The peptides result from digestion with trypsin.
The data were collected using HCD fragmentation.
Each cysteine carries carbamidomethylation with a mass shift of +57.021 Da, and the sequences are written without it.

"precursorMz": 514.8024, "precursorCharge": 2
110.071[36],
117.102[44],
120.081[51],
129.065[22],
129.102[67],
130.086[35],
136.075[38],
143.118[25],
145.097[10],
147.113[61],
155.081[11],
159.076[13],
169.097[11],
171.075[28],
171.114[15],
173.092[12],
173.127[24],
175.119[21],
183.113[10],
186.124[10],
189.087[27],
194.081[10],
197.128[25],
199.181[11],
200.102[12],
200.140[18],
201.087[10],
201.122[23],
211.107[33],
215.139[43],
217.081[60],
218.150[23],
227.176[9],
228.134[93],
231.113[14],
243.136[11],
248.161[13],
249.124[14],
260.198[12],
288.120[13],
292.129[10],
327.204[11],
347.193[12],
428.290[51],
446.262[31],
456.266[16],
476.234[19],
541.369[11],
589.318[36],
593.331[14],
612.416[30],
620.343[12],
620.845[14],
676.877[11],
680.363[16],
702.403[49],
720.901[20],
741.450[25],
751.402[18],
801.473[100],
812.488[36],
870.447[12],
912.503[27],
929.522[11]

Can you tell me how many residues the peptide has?
It has 9 residues.

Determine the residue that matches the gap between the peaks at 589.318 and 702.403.
The spacing of 113.085 matches leucine or isoleucine (L/I), whose residue mass is 113.084.

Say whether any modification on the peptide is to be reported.
No, none.

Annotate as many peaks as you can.
147.11 [y1]; 218.15 [y2]; 347.19 [y3]; 476.23 [y4]; 589.32 [y5]; 702.40 [y6]; 801.47 [y7]; 929.52 [y8]; 228.13 [b2]; 327.20 [b3]; 129.10 [y1-H2O]; 130.09 [y1-NH3]; 201.12 [y2-NH3]; 912.50 [y8-NH3]; 456.27 [y8-H2O(2+)]; 211.11 [b2-NH3]; 200.14 [a2]

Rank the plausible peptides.
VQVLLEEAK (high)
Probably co-isolated: TDAEALPALK (2+, m/z 514.78): 217.08 [b2]; 260.20 [y2]; 288.12 [b3]; 541.37 [y5]; 741.45 [y7]; 812.49 [y8]